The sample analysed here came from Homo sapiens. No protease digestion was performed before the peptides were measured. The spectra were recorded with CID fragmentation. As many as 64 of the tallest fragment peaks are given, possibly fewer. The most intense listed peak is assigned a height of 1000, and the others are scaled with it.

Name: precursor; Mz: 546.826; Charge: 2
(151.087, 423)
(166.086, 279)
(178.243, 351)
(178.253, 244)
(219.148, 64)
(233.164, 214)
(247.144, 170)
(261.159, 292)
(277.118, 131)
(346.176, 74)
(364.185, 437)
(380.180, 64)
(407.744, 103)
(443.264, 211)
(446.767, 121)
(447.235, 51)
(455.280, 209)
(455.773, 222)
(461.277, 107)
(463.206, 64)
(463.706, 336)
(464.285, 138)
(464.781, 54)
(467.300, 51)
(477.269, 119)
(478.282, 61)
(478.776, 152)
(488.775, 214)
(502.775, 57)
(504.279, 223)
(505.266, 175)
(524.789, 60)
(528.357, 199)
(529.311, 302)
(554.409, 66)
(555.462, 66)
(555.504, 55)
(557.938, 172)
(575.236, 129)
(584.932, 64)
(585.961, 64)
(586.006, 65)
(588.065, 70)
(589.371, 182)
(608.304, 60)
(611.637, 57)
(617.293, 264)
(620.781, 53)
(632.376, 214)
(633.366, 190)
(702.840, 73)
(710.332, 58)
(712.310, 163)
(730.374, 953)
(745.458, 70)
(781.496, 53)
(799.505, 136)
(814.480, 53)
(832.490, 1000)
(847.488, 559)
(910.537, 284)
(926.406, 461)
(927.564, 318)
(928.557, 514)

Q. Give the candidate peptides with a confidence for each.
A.
1. IFSIKPLQF (confidence 99%)

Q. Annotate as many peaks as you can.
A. 166.086 y1; 504.279 y4; 632.376 y5; 745.458 y6; 832.490 y7; 261.159 b2; 461.277 b4; 589.371 b5; 799.505 b7; 927.564 b8; 464.285 b8^2; 277.118 y2-NH3; 814.480 y7-H2O; 407.744 y7-H2O^2; 443.264 b4-H2O; 781.496 b7-H2O; 910.537 b8-NH3; 455.280 b8-H2O^2; 455.773 b8-NH3^2; 233.164 a2; 467.300 int(KPLQ)